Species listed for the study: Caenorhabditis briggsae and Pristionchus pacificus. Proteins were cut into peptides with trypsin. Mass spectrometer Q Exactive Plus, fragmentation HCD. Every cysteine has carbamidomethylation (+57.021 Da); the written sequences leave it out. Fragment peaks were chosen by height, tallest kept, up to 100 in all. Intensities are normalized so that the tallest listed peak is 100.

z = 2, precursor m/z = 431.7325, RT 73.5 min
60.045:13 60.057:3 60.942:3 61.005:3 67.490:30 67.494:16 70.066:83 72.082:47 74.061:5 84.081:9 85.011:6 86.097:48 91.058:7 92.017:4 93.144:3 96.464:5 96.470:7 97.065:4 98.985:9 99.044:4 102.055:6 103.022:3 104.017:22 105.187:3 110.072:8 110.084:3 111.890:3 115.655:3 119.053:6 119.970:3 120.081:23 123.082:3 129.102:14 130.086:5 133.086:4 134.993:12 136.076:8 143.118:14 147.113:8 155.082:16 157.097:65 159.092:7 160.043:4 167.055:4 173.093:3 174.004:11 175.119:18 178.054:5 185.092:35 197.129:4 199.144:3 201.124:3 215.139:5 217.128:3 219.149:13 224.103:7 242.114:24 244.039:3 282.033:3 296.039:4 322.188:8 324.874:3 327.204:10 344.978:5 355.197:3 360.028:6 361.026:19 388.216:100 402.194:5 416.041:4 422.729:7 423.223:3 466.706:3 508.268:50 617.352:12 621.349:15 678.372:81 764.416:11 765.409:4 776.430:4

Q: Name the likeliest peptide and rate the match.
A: SPGIWFR (very strong, 99%)

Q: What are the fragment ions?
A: 60.045 is a(1) | 70.066 is imm(P) | 86.097 is imm(L/I) | 120.081 is imm(F) | 155.082 is int PG | 157.097 is a(2) | 159.092 is imm(W) | 175.119 is y(1) | 185.092 is b(2) | 224.103 is b(3)-H2O | 242.114 is b(3) | 322.188 is y(2) | 327.204 is a(4) | 355.197 is b(4) | 388.216 is y(6)^2 | 422.729 is precursor-H2O^2 | 423.223 is precursor-NH3^2 | 508.268 is y(3) | 621.349 is y(4) | 678.372 is y(5)

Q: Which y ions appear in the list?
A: y1, y2, y3, y4, y5 and y6.